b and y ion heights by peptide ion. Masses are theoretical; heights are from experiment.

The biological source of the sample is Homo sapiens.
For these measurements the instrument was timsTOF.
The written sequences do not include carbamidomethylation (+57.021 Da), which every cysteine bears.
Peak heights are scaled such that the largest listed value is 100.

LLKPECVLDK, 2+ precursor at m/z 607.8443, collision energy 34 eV
m=262.140;h=72 y2
m=355.270;h=46 b3
m=375.224;h=74 y3
m=581.366;h=32 b5
m=634.323;h=100 y5
m=741.396;h=30 b6
m=763.365;h=49 y6
m=840.465;h=51 b7
m=860.418;h=59 y7
m=953.549;h=65 b8
m=988.513;h=22 y8
m=1068.576;h=42 b9
m=1101.597;h=22 y9

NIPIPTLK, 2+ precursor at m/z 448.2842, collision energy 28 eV
m=260.197;h=26 y2
m=361.245;h=24 y3
m=458.297;h=92 y4
m=571.381;h=14 y5
m=668.434;h=100 y6
m=781.518;h=15 y7

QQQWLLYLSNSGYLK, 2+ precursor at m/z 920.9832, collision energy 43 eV
m=257.124;h=49 b2
m=260.197;h=82 y2
m=385.183;h=100 b3
m=423.260;h=20 y3
m=480.282;h=37 y4
m=567.314;h=45 y5
m=571.262;h=31 b4
m=681.357;h=63 y6
m=684.346;h=74 b5
m=768.389;h=65 y7
m=797.430;h=74 b6
m=881.473;h=86 y8
m=960.494;h=32 b7
m=1044.536;h=48 y9
m=1073.578;h=66 b8
m=1157.620;h=52 y10
m=1160.610;h=47 b9
m=1270.704;h=19 y11
m=1361.685;h=42 b11
m=1456.783;h=35 y12
m=1584.842;h=26 y13

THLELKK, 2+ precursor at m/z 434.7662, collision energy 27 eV
m=239.114;h=46 b2
m=275.208;h=27 y2
m=352.198;h=33 b3
m=388.292;h=47 y3
m=481.241;h=100 b4
m=517.334;h=37 y4
m=594.325;h=49 b5
m=630.419;h=93 y5
m=722.420;h=31 b6
m=767.477;h=37 y6

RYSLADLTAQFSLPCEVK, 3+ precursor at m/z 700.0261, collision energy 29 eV
m=410.222;h=90 b7(2+)
m=460.745;h=60 b8(2+)
m=520.288;h=43 b4
m=560.293;h=74 b10(2+)
m=589.797;h=47 y10(2+)
m=591.325;h=27 b5
m=632.307;h=31 y5
m=633.828;h=100 b11(2+)
m=677.344;h=70 b12(2+)
m=706.352;h=34 b6
m=745.391;h=26 y6
m=819.436;h=47 b7
m=832.423;h=34 y7
m=920.484;h=58 b8
m=979.492;h=37 y8
m=991.521;h=40 b9
m=1107.550;h=39 y9
m=1119.579;h=30 b10
m=1266.648;h=35 b11

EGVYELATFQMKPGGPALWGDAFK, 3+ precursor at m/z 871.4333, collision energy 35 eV
m=286.140;h=100 b3
m=578.246;h=64 b5
m=608.311;h=59 y12(2+)
m=672.359;h=82 y13(2+)
m=691.330;h=36 b6
m=723.346;h=39 y6
m=762.367;h=53 b7
m=776.379;h=66 b14(2+)
m=801.909;h=32 y15(2+)
m=863.415;h=32 b8
m=925.967;h=58 y17(2+)
m=945.477;h=44 b18(2+)
m=961.485;h=61 y18(2+)
m=1018.027;h=79 y19(2+)
m=1082.548;h=87 y20(2+)
m=1138.542;h=50 b10
m=1164.080;h=49 y21(2+)
m=1213.614;h=45 y22(2+)
m=1215.616;h=24 y12

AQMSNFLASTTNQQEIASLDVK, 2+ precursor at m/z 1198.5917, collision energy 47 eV
m=361.208;h=40 y3
m=474.292;h=43 y4
m=561.324;h=67 y5
m=632.361;h=34 y6
m=679.287;h=55 b6
m=745.445;h=33 y7
m=792.371;h=63 b7
m=863.408;h=70 b8
m=950.440;h=53 b9
m=1002.547;h=35 y9
m=1244.648;h=36 y11
m=1345.696;h=100 y12
m=1533.776;h=51 y14

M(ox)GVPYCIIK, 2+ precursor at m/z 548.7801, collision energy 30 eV
m=205.064;h=22 b2
m=304.133;h=18 b3
m=373.281;h=12 y3
m=533.312;h=15 y4
m=696.375;h=14 y5
m=724.279;h=11 b6
m=793.428;h=100 y6
m=837.363;h=7 b7
m=892.496;h=18 y7
m=949.518;h=8 y8
m=950.447;h=14 b8

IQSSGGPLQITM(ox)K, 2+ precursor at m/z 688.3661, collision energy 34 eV
m=242.150;h=94 b2
m=329.182;h=46 b3
m=395.196;h=67 y3
m=508.280;h=50 y4
m=636.339;h=50 y5
m=740.394;h=71 b8
m=846.475;h=94 y7
m=868.452;h=45 b9
m=903.497;h=57 y8
m=960.518;h=34 y9
m=981.536;h=50 b10
m=1047.550;h=100 y10
m=1134.582;h=24 y11
m=1229.620;h=46 b12

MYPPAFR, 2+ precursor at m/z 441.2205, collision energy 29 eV
m=295.111;h=25 b2
m=322.187;h=15 y2
m=393.224;h=18 y3
m=490.277;h=67 y4
m=587.330;h=100 y5
m=750.393;h=10 y6

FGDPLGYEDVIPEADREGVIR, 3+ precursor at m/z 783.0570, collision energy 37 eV
m=205.097;h=24 b2
m=288.203;h=14 y2
m=320.124;h=35 b3
m=365.222;h=33 y6(2+)
m=387.271;h=9 y3
m=417.177;h=35 b4
m=444.293;h=19 y4
m=522.775;h=13 y9(2+)
m=530.261;h=16 b5
m=571.302;h=34 y10(2+)
m=587.282;h=36 b6
m=627.844;h=48 y11(2+)
m=677.378;h=43 y12(2+)
m=729.437;h=16 y6
m=734.891;h=22 y13(2+)
m=750.346;h=13 b7
m=799.413;h=42 y14(2+)
m=880.944;h=30 y15(2+)
m=909.455;h=100 y16(2+)
m=965.997;h=44 y17(2+)
m=994.415;h=8 b9
m=1014.523;h=43 y18(2+)
m=1072.037;h=28 y19(2+)
m=1100.548;h=26 y20(2+)
m=1141.596;h=27 y10
m=1206.568;h=8 b11

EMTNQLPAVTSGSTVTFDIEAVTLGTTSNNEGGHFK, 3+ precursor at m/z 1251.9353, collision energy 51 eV
m=362.138;h=89 b3
m=604.240;h=41 b5
m=717.324;h=45 b6
m=989.444;h=35 y9
m=1069.013;h=100 y20(2+)
m=1219.595;h=51 y23(2+)
m=1229.583;h=46 b12
m=1248.560;h=22 y12
m=1385.662;h=23 y27(2+)
m=1519.241;h=49 y30(2+)
m=1639.812;h=35 y32(2+)

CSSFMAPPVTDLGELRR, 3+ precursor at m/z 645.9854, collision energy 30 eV
m=248.070;h=42 b2
m=335.102;h=31 b3
m=372.230;h=49 y6(2+)
m=578.328;h=57 y10(2+)
m=613.211;h=19 b5
m=626.854;h=100 y11(2+)
m=662.373;h=49 y12(2+)
m=684.248;h=47 b6
m=727.893;h=62 y13(2+)
m=743.452;h=25 y6
m=781.301;h=31 b7
m=801.427;h=45 y14(2+)
m=844.943;h=37 y15(2+)
m=888.459;h=58 y16(2+)
m=959.527;h=21 y8
m=1252.701;h=21 y11